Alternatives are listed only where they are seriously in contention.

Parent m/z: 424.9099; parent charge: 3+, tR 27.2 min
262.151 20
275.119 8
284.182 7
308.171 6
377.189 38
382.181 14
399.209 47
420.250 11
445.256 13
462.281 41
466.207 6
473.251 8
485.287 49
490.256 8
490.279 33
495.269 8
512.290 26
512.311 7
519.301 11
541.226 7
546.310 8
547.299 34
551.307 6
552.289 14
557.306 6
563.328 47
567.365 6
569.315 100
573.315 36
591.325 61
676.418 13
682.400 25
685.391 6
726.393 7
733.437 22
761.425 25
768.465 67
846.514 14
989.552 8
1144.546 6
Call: RYGLTLGIHSR (0.99)
Modifications: none | Theoretical neutral mass: 1271.7099 Da | Error: -1.6 ppm | Backbone bonds with an ion: 7 of 10 | Protein: Bifunctional protein PutA (putA, A0A0H3C5Q1) | Protein positions: 943-953 | Species: Caulobacter vibrioides | Neutral mass: 1271.708 Da | Order not shown by the fragments: R1-G3, S10-R11
Interpreted peaks:
  262.151 y2
  308.171 internal GIH
  377.189 b3
  382.181 y3-NH3
  399.209 y3
  462.281 a4
  473.251 b4-NH3
  490.279 b4
  495.269 y4-NH3
  512.290 y4
  551.307 y5-H2O
  552.289 y5-NH3
  563.328 a5
  569.315 y5
  573.315 b5-H2O
  591.325 b5
  682.400 y6
  733.437 a7
  761.425 b7

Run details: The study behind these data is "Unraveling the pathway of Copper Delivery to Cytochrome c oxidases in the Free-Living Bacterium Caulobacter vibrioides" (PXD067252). Origin (species): Caulobacter vibrioides NA1000. The sample: strain: NA1000; material: whole cells. The digestion used trypsin. For these measurements the instrument was timsTOF Pro.